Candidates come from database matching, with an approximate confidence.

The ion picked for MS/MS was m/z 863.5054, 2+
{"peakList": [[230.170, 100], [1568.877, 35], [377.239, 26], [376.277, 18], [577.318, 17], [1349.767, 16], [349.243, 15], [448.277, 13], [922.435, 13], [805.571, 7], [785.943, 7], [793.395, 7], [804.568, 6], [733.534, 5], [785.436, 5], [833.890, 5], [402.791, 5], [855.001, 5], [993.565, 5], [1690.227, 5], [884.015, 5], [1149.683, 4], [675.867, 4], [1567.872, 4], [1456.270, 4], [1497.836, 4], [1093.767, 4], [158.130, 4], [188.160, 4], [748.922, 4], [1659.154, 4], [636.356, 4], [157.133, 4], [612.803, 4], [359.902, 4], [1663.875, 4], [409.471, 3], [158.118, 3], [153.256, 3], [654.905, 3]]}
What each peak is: {"230.17": "cleaved tag", "377.24": "b1", "376.28": "y1", "577.32": "b3", "1349.77": "y8", "349.24": "a1", "448.28": "b2", "922.44": "b6", "793.40": "b5", "804.57": "y3", "733.53": "y2", "855.00": "parent-NH3^2", "1149.68": "y6", "675.87": "b8^2"}
Top candidate: [TMT6plex]-FAESEEAK[TMT6plex]K[TMT6plex], near certain, 99%
Calculated mass: 1724.9917 Da | Share of listed intensity explained: 63% | Backbone bonds with an ion: 7 of 8 | Specificity: one end was not made by the enzyme

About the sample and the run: The origin of the sample is Mus musculus. Muscle cryosections lysed in SDS, filter-aided digestion with trypsin, TMT10plex labelling, IPG-IEF pH 3.7-4.9 peptide fractionation; nanoLC C18 with DMSO/formic acid gradient, Q Exactive data-dependent top-5 HCD. Experimental condition: strain: C57BL/6 background; material: tibialis anterior muscle; health: mixed: healthy and Duchenne muscular dystrophy models; time: 16 weeks of age; multiplexed genotypes: wild type, mdx, mdx52 (3 mice each); fraction: IEF fraction 72. Enzyme: trypsin. The instrument in this experiment was Q Exactive; ions were fragmented by HCD.